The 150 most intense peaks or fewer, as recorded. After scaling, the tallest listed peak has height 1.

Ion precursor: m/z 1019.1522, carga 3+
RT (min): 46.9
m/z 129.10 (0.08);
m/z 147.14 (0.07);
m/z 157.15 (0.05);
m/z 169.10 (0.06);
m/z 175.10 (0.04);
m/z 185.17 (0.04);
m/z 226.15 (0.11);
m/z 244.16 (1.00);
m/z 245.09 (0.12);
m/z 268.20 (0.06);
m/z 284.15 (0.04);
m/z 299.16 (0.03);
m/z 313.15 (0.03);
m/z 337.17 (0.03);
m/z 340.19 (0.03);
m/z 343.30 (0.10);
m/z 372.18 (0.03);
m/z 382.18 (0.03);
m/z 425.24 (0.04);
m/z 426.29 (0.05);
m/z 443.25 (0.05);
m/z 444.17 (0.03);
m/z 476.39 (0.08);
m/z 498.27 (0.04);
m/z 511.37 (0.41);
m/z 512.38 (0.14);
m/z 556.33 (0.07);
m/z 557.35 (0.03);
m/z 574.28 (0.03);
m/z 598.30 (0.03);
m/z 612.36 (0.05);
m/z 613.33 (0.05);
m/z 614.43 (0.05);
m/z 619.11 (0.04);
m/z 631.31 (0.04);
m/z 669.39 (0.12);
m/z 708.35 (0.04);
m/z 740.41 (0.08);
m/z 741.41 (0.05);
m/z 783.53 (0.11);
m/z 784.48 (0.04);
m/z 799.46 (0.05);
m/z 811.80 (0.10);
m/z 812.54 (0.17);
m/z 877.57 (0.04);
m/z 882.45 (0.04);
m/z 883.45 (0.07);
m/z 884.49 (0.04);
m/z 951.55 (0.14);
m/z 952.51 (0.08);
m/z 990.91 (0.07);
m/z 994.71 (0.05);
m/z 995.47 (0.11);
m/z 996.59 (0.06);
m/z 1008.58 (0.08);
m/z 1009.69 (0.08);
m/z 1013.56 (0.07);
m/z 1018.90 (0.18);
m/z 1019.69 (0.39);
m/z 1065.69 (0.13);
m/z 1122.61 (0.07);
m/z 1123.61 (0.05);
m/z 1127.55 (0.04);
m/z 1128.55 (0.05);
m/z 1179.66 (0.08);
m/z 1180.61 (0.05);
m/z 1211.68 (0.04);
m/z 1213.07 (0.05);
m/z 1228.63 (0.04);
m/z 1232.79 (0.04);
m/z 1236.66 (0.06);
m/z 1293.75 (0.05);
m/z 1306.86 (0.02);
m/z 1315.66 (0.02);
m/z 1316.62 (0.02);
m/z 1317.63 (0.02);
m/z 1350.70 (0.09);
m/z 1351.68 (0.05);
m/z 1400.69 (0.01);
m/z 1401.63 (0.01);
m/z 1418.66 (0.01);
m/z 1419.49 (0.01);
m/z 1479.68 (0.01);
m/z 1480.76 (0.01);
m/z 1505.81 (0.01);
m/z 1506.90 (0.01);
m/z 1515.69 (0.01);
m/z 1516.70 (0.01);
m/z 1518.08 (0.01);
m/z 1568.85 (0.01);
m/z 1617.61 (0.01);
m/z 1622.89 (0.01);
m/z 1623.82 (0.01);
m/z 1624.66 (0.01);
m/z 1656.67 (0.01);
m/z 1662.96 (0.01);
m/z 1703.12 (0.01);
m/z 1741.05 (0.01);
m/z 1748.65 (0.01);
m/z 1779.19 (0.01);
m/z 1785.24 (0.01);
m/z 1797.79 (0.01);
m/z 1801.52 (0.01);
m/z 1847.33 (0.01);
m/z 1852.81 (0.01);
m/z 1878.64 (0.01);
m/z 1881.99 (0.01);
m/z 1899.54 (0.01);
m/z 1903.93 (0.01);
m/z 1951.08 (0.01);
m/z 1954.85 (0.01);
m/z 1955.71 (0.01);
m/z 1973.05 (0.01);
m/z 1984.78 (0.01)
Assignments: y1 +K at 147.14; y2 +P at 244.16; y3 +V at 343.30; y5 +PA at 511.37; y6 +T at 612.36; y7 +G at 669.39; y8 +N at 783.53; y10 +PA at 951.55; y10²⁺ at 476.39; y11 +G at 1008.58; y12 +G at 1065.69; y13 +G at 1122.61; y14 +G at 1179.66; y15 +G at 1236.66; y16 +G at 1293.75; y18²⁺ +EG at 740.41; y28²⁺ at 1213.07; b2 +AI at 185.17; b3 +N at 299.16; b5 +GS at 443.25; b6 +M at 574.28; b7 +G at 631.31; b9 +PA at 799.46; b11 +TL at 1013.56; b12 +N at 1127.55; b13 +T at 1228.63; b14 +S at 1315.66; y1-H2O at 129.10; y2-H2O at 226.15; b5-H2O at 425.24; b5-NH3 at 426.29; b6-H2O at 556.33; b10-NH3 at 883.45; b11-H2O at 995.47; b13-NH3 at 1211.68; a2 at 157.15; y17 or y31²⁺ at 1350.70; y5 iso1 at 512.38; y8 iso1 at 784.48; b10-NH3 iso1 at 884.49; y10 iso1 at 952.51; y13 iso1 at 1123.61; y14 iso1 at 1180.61
Sequence: AINGSMGPATLNTSSSSEGGGGGGGPANGTPAVPK
Chance of being right: 99%
Alternatives: none in contention
Modifications: none | Precursor mass error: +1.1 ppm | Matched intensity: 64% | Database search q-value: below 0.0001 | Taxon: Mus musculus | Measured neutral mass: 3054.435 Da

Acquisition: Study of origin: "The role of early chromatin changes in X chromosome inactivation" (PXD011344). The sample was sourced from Mus musculus. Sample details: strain: TX1072 female embryonic stem cell line or derived clone; material: embryonic stem cell nuclear extract; extract: anti-FLAG immunoprecipitation, on-bead digest. Proteolysis was carried out with trypsin. Acquisition details: instrument Orbitrap Fusion, fragmentation HCD. MS2 resolution: low (0.5 m/z tolerance).